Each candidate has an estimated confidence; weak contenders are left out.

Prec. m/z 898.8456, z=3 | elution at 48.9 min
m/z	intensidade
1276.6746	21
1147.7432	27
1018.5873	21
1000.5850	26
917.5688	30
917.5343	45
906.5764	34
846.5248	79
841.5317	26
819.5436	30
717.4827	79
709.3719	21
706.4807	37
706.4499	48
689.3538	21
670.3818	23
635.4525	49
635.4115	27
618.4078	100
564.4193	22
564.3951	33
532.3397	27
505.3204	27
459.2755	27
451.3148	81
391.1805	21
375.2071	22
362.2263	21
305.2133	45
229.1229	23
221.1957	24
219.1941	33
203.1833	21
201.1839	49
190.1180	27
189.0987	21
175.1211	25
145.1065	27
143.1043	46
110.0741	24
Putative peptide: [+304.2054]-TVLVEATSGNTGIGLASIAALK[+304.2054]
Posterior probability: 90%
Molecular formula: C105[13C]14H208N30[15N]2O37 | Mass error: -23.7 ppm | Explained intensity: 43% | Cleavages seen: 10 of 21 | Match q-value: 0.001 | Neutral mass: 2693.515 Da
Matched peaks: 451.3148: y1, 564.3951: y2, 706.4807: y4, 906.5764: y6, 1147.7432: y9, 505.3204: b2, 618.4078: b3, 717.4827: b4, 846.5248: b5, 917.5688: b6, 1000.5850: b7-H2O, 305.2133: tag ion

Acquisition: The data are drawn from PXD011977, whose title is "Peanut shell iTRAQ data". Sampled organism(s): Arachis hypogaea. Recorded for this sample: run type: fraction series; material: shell; extract: high-pH reversed-phase peptide fraction; itraq channels: mixed treatment conditions. The proteins were cleaved with trypsin. Instrument = TripleTOF 5600.